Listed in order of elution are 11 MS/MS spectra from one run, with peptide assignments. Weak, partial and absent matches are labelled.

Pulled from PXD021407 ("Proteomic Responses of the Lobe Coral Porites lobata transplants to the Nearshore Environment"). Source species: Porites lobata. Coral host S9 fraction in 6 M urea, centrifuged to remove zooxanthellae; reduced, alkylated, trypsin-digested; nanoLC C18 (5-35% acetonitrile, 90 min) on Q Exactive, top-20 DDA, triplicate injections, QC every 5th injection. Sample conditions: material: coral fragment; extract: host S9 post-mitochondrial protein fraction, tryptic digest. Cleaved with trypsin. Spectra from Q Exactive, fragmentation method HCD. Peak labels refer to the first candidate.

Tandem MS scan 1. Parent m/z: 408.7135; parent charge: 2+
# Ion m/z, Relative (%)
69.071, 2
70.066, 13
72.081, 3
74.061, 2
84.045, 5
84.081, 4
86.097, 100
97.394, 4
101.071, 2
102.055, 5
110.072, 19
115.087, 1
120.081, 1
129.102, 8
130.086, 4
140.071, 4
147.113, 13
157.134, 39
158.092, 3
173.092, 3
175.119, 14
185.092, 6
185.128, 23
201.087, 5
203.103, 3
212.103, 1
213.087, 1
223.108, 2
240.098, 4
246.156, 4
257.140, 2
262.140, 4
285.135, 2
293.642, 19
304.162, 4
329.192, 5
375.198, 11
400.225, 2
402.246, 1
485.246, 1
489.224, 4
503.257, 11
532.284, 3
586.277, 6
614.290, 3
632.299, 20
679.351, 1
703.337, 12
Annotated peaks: -
Best match: unknown

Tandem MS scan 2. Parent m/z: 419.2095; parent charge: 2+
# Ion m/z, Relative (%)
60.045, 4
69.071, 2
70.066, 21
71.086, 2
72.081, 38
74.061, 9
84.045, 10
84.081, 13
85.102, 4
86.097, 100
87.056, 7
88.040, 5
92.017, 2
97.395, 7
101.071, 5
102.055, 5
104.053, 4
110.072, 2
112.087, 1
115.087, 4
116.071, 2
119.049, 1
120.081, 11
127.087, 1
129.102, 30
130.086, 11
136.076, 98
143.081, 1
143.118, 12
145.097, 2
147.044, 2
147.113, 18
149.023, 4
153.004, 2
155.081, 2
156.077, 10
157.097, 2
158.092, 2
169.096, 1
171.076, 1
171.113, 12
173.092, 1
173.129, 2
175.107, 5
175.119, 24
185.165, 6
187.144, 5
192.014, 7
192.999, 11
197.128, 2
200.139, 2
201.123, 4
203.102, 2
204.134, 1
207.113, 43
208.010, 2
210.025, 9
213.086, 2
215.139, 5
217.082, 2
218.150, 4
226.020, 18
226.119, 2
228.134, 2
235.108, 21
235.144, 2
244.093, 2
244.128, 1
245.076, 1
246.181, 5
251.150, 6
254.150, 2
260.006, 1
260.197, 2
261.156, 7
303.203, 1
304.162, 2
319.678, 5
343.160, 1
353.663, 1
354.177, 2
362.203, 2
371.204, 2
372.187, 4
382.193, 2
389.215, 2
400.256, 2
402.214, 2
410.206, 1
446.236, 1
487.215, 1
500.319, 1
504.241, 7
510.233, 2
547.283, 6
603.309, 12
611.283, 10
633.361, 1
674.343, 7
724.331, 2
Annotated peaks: 147.113: y1 +K, 261.156: y2 +N, 389.215: y3 +Q, 504.241: y4 +D, 603.309: y5 +V, 674.343: y6 +A, 235.108: b2 +YA, 129.102: y1-H2O, 130.086: y1-NH3, 244.128: y2-NH3, 371.204: y3-H2O, 372.187: y3-NH3, 487.215: y4-NH3, 207.113: a2, 410.206: parent-H2O²⁺, 343.160: internal VDQ, 72.081: imm(V), 84.045: imm(Q-NH3), 84.081: imm(K-NH3), 87.056: imm(N), 88.040: imm(D), 101.071: imm(Q), 136.076: imm(Y)
Best match: YAVDQNK
Confidence: 98%
Close rivals: -
Molecular formula: C36H56N10O13
Matched intensity: 45%
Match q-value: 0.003
Source protein: Peptidase M3A/M3B catalytic domain-containing protein (PLOB_00015850, A0ABN8RDF0)

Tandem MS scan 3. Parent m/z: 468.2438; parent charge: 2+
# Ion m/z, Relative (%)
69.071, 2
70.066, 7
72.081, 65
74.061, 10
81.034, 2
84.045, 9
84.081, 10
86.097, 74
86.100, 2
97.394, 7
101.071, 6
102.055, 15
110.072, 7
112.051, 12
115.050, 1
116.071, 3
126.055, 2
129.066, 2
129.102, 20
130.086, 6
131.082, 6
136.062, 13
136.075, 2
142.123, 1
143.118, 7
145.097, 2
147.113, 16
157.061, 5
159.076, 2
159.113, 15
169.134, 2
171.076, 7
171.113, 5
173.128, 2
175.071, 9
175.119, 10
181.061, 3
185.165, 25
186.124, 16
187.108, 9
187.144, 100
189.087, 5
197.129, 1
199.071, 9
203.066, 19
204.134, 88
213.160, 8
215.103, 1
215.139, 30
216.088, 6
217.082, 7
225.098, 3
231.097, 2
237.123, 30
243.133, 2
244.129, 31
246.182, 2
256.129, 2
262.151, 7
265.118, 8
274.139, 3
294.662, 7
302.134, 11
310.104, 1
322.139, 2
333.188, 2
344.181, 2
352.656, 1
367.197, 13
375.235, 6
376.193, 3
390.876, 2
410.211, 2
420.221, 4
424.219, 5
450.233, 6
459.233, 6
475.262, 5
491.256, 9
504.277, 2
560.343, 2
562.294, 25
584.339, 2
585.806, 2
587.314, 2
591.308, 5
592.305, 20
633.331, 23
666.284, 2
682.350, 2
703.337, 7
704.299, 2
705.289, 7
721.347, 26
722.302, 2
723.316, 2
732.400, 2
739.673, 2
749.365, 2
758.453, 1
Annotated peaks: 175.119: y1 +R, 333.188: y3 +GT, 420.221: y4 +S, 491.256: y5 +A, 592.305: y6 +T, 721.347: y7 +E, 215.139: b2 +TL, 344.181: b3 +E, 703.337: y7-H2O, 197.129: b2-H2O, 74.061: a1, 187.144: a2, 459.233: parent-H2O²⁺, 302.134: internal ETA, 84.045: imm(E-H2O), 86.097: imm(L/I), 102.055: imm(E)
Best match: TLETASGTR
Confidence: 90%
Close rivals: -
Molecular formula: C37H66N12O16
Matched intensity: 33%
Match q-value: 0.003
Source protein: Sushi, von Willebrand factor type A, EGF and pentraxin domain-containing protein 1 (PLOB_00031177, A0ABN8MTQ9)

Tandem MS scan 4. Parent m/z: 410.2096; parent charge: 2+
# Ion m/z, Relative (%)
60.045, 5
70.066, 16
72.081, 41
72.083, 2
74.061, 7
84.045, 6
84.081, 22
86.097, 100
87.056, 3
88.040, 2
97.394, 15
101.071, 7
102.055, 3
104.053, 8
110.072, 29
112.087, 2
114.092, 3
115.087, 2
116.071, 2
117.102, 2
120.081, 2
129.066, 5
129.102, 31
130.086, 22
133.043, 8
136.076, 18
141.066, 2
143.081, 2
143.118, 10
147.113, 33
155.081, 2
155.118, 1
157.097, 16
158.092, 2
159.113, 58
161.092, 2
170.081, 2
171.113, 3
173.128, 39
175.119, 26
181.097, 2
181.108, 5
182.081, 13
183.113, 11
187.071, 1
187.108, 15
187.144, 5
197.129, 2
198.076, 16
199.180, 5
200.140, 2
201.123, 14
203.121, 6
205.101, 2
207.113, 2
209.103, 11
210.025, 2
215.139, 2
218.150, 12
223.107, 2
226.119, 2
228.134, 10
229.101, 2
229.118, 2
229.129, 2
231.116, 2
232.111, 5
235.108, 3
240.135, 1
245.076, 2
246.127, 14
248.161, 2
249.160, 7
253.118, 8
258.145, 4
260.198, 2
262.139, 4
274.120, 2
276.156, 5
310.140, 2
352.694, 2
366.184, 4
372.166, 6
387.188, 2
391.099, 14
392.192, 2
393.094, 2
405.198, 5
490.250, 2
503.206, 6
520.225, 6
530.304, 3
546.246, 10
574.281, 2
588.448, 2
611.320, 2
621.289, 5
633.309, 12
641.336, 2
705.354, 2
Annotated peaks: 147.113: y1 +K, 276.156: y2 +E, 405.198: y3 +E, 520.225: y4 +D, 633.309: y5 +I, 187.108: b2 +SV, 129.102: y1-H2O, 130.086: y1-NH3, 258.145: y2-H2O, 387.188: y3-H2O, 60.045: a1, 159.113: a2, 72.081: imm(V), 84.045: imm(E-H2O), 84.081: imm(K-NH3), 86.097: imm(L/I), 88.040: imm(D), 102.055: imm(E)
Best match: SVIDEEK
Confidence: 90%
Close rivals: -
Molecular formula: C34H58N8O15
Matched intensity: 43%
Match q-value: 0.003
Source protein: Thypedin (PLOB_00027377, A0ABN8NT82)

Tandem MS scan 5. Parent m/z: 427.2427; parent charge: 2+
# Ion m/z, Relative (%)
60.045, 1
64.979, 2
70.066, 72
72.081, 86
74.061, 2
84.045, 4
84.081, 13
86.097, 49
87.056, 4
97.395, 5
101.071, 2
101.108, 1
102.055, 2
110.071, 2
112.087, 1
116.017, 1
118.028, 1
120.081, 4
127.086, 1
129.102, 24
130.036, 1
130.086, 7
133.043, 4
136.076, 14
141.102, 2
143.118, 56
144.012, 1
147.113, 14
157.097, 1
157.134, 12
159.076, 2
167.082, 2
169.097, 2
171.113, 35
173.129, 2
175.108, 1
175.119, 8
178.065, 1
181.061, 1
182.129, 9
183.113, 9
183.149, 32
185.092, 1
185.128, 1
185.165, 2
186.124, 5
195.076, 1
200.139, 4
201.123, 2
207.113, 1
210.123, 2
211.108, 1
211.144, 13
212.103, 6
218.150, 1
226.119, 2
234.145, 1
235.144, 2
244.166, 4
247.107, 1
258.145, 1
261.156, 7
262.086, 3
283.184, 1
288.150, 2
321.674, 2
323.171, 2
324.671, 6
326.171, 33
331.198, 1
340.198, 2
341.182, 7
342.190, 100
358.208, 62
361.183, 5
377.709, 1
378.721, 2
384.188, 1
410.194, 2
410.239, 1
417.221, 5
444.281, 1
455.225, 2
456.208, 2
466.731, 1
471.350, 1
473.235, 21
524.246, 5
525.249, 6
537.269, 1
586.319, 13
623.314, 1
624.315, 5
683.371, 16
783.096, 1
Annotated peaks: 147.113: y1 +K, 261.156: y2 +N, 358.208: y3 +P, 473.235: y4 +D, 586.319: y5 +I, 683.371: y6 +P, 342.190: y6²⁺, 377.709: y7²⁺ +A, 171.113: b2 +VA, 129.102: y1-H2O, 130.086: y1-NH3, 340.198: y3-H2O, 341.182: y3-NH3, 455.225: y4-H2O, 456.208: y4-NH3, 143.118: a2, 141.102: internal AP-CO, 169.097: internal AP, 183.149: internal PI-CO, 211.144: internal PI, 212.103: internal PN, 326.171: internal PID, 537.269: internal PIDPN, 70.066: imm(P), 72.081: imm(V), 84.081: imm(K-NH3), 86.097: imm(L/I), 87.056: imm(N), 101.108: imm(K)
Best match: VAPIDPNK
Confidence: 99%
Close rivals: -
Molecular formula: C38H64N10O12
Matched intensity: 79%
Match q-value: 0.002
Source protein: Citrate synthase (PLOB_00007253, A0ABN8QJX9)

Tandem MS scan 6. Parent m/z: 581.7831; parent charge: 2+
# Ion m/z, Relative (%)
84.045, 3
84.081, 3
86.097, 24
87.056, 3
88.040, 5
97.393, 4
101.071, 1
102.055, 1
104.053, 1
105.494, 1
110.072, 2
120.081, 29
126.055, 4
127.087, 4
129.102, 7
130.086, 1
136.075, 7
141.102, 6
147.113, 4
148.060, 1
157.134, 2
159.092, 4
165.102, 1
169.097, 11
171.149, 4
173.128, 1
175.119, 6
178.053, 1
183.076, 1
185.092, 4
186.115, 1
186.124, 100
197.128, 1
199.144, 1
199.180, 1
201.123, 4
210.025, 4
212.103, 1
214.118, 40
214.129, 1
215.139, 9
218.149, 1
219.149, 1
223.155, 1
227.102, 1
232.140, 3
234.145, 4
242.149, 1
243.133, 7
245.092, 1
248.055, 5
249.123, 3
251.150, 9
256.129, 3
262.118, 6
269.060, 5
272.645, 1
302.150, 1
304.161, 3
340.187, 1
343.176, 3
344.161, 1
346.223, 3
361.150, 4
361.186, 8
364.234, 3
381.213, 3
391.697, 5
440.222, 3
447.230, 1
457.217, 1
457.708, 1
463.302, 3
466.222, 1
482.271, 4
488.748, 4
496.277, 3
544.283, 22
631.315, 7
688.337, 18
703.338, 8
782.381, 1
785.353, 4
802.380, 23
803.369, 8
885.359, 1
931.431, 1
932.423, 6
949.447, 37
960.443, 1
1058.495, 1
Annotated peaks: 175.119: y1 +R, 232.140: y2 +G, 447.230: y4 +NT, 544.283: y5 +P, 272.645: y5²⁺, 631.315: y6 +S, 688.337: y7 +G, 802.380: y8 +N, 949.447: y9 +F, 214.118: b2 +NV, 361.186: b3 +F, 931.431: b9, 214.129: y2-H2O, 785.353: y8-NH3, 932.423: y9-NH3, 466.222: y9-H2O²⁺, 343.176: b3-H2O, 344.161: b3-NH3, 457.217: b4-H2O, 87.056: a1, 186.124: a2, 185.092: internal SP, 212.103: internal PN, 262.118: internal FN, 120.081: imm(F)
Best match: NVFNGSPNTGR
Confidence: 99%
Close rivals: -
Molecular formula: C48H75N17O17
Matched intensity: 58%
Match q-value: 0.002
Source protein: Uncharacterized protein (PLOB_00007246, A0ABN8QJF1)

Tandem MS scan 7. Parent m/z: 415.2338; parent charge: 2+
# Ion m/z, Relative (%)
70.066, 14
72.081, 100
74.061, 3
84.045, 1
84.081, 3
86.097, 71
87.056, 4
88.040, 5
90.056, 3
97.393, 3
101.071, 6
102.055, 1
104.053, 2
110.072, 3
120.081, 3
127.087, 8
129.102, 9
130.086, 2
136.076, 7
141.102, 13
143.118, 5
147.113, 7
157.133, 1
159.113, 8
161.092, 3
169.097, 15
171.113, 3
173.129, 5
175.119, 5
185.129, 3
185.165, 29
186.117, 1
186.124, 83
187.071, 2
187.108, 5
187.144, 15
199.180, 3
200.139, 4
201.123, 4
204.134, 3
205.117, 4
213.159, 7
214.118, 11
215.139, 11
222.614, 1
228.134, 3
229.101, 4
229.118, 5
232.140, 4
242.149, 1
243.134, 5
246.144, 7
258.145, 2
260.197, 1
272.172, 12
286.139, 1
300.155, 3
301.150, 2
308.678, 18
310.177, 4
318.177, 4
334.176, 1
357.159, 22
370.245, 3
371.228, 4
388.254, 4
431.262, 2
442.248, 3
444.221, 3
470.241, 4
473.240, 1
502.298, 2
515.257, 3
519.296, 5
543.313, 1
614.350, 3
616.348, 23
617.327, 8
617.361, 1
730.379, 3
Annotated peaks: 147.113: y1 +K, 260.197: y2 +I, 388.254: y3 +Q, 519.296: y4 +M, 616.348: y5 +P, 308.678: y5²⁺, 214.118: b2 +NV, 129.102: y1-H2O, 130.086: y1-NH3, 370.245: y3-H2O, 371.228: y3-NH3, 87.056: a1, 186.124: a2, 229.101: internal PM, 242.149: internal QI, 357.159: internal PMQ, 470.241: internal PMQI, 70.066: imm(P), 72.081: imm(V), 84.045: imm(Q-NH3), 84.081: imm(K-NH3), 86.097: imm(L/I), 101.071: imm(Q), 104.053: imm(M)
Best match: NVPMQIK
Confidence: 75%
Close rivals: another sequence or form (25%)

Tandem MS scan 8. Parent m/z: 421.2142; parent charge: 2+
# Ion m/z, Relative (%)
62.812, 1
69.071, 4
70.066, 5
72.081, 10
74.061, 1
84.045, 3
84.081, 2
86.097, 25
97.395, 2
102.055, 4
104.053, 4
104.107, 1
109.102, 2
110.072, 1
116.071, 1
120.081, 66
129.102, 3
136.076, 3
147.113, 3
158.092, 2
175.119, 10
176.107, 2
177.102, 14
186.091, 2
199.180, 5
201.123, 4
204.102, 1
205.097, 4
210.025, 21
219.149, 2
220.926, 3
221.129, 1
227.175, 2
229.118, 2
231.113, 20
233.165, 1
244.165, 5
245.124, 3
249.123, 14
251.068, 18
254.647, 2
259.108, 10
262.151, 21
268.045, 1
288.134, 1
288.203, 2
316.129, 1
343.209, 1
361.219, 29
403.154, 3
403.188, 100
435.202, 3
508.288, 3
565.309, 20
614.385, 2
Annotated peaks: 175.119: y1 +R, 262.151: y2 +S, 361.219: y3 +V, 508.288: y4 +F, 254.647: y4²⁺, 565.309: y5 +G, 158.092: y1-NH3, 245.124: y2-NH3, 343.209: y3-H2O, 259.108: b2-H2O, 316.129: b3-H2O, 102.055: a1, 249.123: a2, 177.102: internal FG-CO, 205.097: internal FG, 72.081: imm(V), 84.045: imm(E-H2O), 120.081: imm(F)
Best match: EFGFVSR
Confidence: 90%
Close rivals: -
Molecular formula: C39H56N10O11
Matched intensity: 46%
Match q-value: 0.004
Source protein: F-box domain-containing protein (PLOB_00031057, A0ABN8MUW2)

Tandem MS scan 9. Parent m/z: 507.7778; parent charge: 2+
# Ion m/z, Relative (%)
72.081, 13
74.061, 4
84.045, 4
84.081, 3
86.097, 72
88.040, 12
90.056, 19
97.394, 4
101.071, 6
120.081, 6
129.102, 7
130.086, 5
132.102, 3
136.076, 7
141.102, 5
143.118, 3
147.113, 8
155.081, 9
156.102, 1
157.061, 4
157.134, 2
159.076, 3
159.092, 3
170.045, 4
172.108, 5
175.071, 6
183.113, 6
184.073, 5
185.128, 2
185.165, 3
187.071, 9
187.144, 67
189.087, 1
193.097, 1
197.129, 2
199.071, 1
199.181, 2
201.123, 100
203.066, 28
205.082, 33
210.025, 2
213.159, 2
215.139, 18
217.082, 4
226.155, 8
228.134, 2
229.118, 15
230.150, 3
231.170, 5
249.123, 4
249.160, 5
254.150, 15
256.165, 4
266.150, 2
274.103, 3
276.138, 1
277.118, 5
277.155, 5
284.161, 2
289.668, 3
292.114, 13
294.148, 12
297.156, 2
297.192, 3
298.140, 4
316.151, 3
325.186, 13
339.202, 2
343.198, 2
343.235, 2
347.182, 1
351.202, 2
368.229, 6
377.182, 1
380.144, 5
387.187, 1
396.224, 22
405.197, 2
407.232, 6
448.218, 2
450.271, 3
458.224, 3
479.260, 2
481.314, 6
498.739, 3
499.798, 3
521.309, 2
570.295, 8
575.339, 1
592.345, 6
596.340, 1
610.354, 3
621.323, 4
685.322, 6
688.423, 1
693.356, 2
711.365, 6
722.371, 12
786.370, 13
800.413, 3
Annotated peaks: 90.056: y1 +A, 205.082: y2 +D, 292.114: y3 +S, 405.197: y4 +L, 800.413: y9, 215.139: b2 +TL, 610.354: b7, 187.071: y2-H2O, 274.103: y3-H2O, 387.187: y4-H2O, 458.224: y5-H2O, 197.129: b2-H2O, 351.202: b4-H2O, 450.271: b5-H2O, 521.309: b6-H2O, 592.345: b7-H2O, 74.061: a1, 187.144: a2, 228.134: internal GVA, 254.150: internal PGV, 256.165: internal AAL, 298.140: internal LSD-H2O, 316.151: internal LSD, 325.186: internal PGVA, 343.198: internal AALS, 396.224: internal PGVAA, 72.081: imm(V), 86.097: imm(L/I), 88.040: imm(D)
Best match: TLPGVAALSDA
Confidence: 80%
Close rivals: another sequence or form (20%)

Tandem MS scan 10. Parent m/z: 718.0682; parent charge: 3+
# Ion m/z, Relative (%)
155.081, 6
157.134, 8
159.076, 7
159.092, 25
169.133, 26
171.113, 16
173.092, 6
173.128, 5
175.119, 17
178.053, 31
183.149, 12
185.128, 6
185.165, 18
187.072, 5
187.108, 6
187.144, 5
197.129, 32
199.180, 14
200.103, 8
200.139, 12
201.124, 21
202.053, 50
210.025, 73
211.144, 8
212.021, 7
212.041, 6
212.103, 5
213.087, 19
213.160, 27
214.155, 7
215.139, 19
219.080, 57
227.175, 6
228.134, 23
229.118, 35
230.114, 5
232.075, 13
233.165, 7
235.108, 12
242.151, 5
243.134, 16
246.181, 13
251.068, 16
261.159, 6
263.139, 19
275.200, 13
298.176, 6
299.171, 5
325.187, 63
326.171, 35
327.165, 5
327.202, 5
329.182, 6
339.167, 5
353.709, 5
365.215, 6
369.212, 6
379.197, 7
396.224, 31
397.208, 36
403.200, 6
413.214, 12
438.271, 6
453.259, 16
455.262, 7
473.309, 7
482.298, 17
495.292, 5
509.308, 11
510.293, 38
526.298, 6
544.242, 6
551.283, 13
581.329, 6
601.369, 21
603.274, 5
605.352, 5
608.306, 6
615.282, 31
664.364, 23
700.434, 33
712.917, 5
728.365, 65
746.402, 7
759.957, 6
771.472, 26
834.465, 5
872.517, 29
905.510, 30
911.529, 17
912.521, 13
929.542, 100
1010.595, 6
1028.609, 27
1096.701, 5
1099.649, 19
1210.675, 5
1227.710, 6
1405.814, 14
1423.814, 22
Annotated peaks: -
Best match: unassigned
Part of the spectrum fits: AM[+15.9949]PDLALPVQAVGTAVQNLVK, charge 3, m/z 717.73; its peaks: 219.080: b2, 246.181: y2, 473.309: y4, 544.242: b5, 601.369: y5, 615.282: b6, 700.434: y6, 728.365: b7, 771.472: y7, 872.517: y8, 929.542: y9, 1028.609: y10, 1099.649: y11, 1227.710: y12

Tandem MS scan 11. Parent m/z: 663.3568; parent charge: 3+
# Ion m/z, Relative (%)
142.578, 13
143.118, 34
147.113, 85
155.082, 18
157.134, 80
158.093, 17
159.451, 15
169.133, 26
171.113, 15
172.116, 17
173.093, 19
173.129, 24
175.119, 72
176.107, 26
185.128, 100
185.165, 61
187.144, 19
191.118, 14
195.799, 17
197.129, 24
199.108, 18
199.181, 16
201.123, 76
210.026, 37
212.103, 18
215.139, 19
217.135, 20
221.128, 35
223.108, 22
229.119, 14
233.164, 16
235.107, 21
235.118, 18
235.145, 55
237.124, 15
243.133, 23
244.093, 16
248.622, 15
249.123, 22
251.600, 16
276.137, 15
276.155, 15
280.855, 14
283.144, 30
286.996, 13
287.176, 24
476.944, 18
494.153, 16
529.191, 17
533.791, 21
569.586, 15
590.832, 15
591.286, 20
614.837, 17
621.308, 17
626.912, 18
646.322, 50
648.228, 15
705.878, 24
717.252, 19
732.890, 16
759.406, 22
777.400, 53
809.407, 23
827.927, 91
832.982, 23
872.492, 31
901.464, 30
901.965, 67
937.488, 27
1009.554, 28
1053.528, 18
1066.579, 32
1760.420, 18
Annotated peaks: -
Best match: unassigned